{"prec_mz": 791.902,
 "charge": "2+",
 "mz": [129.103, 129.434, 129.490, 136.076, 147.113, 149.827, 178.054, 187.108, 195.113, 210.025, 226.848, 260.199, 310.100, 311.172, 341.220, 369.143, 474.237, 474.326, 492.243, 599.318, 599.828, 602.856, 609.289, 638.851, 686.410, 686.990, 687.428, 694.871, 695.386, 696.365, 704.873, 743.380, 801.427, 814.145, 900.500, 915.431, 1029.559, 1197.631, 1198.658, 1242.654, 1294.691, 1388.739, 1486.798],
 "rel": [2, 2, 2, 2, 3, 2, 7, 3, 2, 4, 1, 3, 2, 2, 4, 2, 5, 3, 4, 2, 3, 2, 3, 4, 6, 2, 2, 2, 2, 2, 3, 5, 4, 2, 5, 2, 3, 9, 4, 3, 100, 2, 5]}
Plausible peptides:
  SSNPPAEVDPDTILK (firm, 99%)
Modifications: none
Chemical formula: C68H111N17O26
Protein: Polymerase delta-interacting protein 3 (POLDIP3, Q9BY77)
Location: 386-400
Protein's organism: Homo sapiens
Observed mass: 1581.789 Da
Marked peaks: 129.103 y1-H2O | 147.113 y1 | 195.113 internal-PP | 260.199 y2 | 369.143 b4-NH3 | 474.326 y4 | 599.318 y11++ | 609.289 internal-PPAEVD | 638.851 y12-H2O++ | 686.410 y6 | 696.365 y13-NH3++ | 704.873 y13++ | 801.427 y7 | 900.500 y8 | 1029.559 y9 | 1197.631 y11 | 1294.691 y12

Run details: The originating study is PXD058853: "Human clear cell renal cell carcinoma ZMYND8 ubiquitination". In terms of species, the sample is from Homo sapiens. Conditions of this sample: strain: HEK293T; material: cell lysate immunoprecipitate; genotype: overexpression of tagged ZMYND8, ubiquitin and SPOP. Protease: trypsin. Which instrument? LTQ Orbitrap Elite. The software merged each recognised isotope cluster into one peak at charge 1.